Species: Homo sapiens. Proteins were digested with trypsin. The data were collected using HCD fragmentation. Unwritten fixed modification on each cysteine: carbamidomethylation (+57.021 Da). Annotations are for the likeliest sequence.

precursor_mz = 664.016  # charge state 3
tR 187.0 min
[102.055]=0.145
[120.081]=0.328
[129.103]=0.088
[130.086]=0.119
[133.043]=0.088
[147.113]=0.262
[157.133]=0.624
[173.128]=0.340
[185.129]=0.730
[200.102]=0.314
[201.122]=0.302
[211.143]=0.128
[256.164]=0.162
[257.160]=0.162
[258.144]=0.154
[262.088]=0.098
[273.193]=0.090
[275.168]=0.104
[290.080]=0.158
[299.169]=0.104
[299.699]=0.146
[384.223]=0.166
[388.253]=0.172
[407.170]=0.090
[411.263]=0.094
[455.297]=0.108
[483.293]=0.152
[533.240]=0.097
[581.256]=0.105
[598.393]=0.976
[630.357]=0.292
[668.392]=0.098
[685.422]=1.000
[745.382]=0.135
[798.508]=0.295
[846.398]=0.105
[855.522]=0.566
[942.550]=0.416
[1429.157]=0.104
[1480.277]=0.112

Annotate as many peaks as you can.
102.055: E immonium, 120.081: F immonium, 129.103: y(1)-H2O, 130.086: y(1)-NH3, 133.043: C(cam) immonium, 147.113: y(1), 157.133: a(2), 173.128: internal-LS-CO, 185.129: b(2), 200.102: internal-AQ, 201.122: internal-LS, 211.143: internal-PL, 256.164: b(3), 257.160: y(2)-H2O, 258.144: y(2)-NH3, 275.168: y(2), 290.080: internal-CE, 299.169: internal-AQV, 299.699: y(5)(2+), 384.223: b(4), 388.253: y(3), 407.170: internal-VFC, 455.297: a(5), 483.293: b(5), 598.393: y(5), 630.357: b(6), 668.392: y(6)-NH3, 685.422: y(6), 745.382: y(13)-H2O(2+), 798.508: y(7), 855.522: y(8), 942.550: y(9)

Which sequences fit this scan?
* ALAQVFCEESGLSPLLQK	secure, 99%

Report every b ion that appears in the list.
b2, b3, b4, b5 and b6.

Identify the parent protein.
Sec1 family domain-containing protein 2 (SCFD2, Q8WU76), residues 501 to 518.

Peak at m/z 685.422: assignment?
The identity of the m/z 685.422 peak is y(6): the last 6 residues (SPLLQK), charge 1+.